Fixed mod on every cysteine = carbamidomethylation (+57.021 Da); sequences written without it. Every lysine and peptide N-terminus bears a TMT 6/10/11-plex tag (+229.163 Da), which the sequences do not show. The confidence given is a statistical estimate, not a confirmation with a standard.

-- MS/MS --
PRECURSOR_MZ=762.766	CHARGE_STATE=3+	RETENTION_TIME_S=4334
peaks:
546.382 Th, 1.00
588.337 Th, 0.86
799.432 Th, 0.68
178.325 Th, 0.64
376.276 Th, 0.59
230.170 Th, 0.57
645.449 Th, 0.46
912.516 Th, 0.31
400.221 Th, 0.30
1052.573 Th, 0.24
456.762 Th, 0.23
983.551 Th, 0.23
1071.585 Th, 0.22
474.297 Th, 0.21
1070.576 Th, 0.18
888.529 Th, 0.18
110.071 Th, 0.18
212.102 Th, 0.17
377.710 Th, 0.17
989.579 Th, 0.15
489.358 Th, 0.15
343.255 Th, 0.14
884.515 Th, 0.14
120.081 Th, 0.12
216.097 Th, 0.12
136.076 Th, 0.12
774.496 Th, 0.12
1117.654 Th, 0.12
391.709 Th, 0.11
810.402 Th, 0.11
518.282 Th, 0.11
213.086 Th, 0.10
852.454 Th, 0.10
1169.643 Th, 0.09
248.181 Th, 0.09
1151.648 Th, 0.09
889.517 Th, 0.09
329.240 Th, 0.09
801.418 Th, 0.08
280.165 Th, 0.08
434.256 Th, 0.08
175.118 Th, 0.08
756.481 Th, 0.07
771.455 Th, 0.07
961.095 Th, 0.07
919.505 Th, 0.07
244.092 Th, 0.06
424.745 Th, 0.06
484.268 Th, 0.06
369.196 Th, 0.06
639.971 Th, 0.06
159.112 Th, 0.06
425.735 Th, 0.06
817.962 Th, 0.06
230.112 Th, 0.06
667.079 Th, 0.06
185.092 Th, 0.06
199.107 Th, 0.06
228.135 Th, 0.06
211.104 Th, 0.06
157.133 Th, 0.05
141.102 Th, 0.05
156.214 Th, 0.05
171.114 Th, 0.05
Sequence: LMNPNIASVQTNEVGLK
Conf.: very high
Modified residues: only the fixed ones; Elemental formula: C94[13C]8H174N24[15N]2O30S; Theoretical neutral mass: 2285.2819 Da; Cleavages seen: 15 of 16; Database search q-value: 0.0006; From protein: Carbamoyl-phosphate synthase [ammonia], mitochondrial (CPS1, P31327); Position in protein: 461-477; Species: Homo sapiens; Precursor neutral mass: 2285.276 Da; Termini: one end was not made by the enzyme; Order taken from the database: P4-N5
Peak assignments: 171.114 is int GL, 212.102 is int NP, 216.097 is int TN, 228.135 is int NI, 230.112 is int QT, 230.170 is whole tag, 244.092 is int NE, 343.255 is b1, 376.276 is y1, 474.297 is b2, 489.358 is y2, 546.382 is y3, 588.337 is b3, 645.449 is y4, 756.481 is y5-18, 774.496 is y5, 799.432 is b5, 888.529 is y6, 912.516 is b6, 983.551 is b7, 989.579 is y7, 1052.573 is b8-18, 1070.576 is b8, 1071.585 is b8 iso1, 1117.654 is y8, 1151.648 is b9-18, 1169.643 is b9

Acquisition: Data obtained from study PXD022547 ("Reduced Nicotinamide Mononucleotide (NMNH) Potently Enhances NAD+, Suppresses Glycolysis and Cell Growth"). Organism: Homo sapiens. The sample: material: cultured cells. Digestion was done with trypsin. Which instrument and fragmentation? Orbitrap Fusion Lumos and HCD.